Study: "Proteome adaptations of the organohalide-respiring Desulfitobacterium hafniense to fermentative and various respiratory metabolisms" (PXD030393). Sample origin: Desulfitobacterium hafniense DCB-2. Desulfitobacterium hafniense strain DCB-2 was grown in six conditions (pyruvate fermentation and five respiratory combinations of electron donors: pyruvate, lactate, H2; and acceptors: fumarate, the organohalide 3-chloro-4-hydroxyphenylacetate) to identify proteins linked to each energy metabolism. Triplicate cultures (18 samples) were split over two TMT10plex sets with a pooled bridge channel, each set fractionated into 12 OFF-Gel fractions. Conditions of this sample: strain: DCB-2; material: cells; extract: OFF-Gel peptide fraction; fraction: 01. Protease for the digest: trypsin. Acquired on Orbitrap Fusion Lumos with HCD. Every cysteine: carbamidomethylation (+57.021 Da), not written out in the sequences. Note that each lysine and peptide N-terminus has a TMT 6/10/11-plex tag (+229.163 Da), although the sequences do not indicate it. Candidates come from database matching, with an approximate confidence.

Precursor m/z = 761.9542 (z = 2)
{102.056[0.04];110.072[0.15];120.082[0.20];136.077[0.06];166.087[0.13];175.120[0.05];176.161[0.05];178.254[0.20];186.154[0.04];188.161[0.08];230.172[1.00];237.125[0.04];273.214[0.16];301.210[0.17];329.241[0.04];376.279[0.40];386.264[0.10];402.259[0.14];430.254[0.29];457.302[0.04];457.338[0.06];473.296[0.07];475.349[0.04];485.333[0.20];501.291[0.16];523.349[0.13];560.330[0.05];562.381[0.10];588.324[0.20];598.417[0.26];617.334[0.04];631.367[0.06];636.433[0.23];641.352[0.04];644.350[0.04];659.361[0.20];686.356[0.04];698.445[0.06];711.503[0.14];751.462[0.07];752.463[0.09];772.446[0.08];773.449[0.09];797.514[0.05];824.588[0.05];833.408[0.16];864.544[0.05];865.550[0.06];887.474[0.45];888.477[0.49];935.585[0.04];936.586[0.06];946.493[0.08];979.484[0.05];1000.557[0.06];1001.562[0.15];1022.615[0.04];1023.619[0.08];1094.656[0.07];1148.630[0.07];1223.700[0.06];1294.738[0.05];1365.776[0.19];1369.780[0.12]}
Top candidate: AEASALDLFK
Posterior probability: 99%
Modified residues: only the fixed ones
Molecular formula: C64[13C]8H117N13[15N]2O20
Calculated mass: 1521.8808 Da
Mass error: +8.5 ppm
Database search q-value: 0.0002
Protein match: ATP phosphoribosyltransferase regulatory subunit (hisZ, B8FP16)
Location: 28-37
Organism: Desulfitobacterium hafniense
Residues the ladder does not order: none
Fragment assignments:
102.056	imm E
120.082	imm F
230.172	tag ion
273.214	a1+
301.210	b1+
376.279	y1+
402.259	a2+
430.254	b2+
473.296	a3+
501.291	b3+
523.349	y2+
560.330	a4+
588.324	b4+
631.367	a5+
636.433	y3+
641.352	b5-H2O+
659.361	b5+
751.462	y4+
772.446	b6+
864.544	y5+
887.474	b7+
888.477	b7+ 13C
935.585	y6+
1000.557	b8+
1022.615	y7+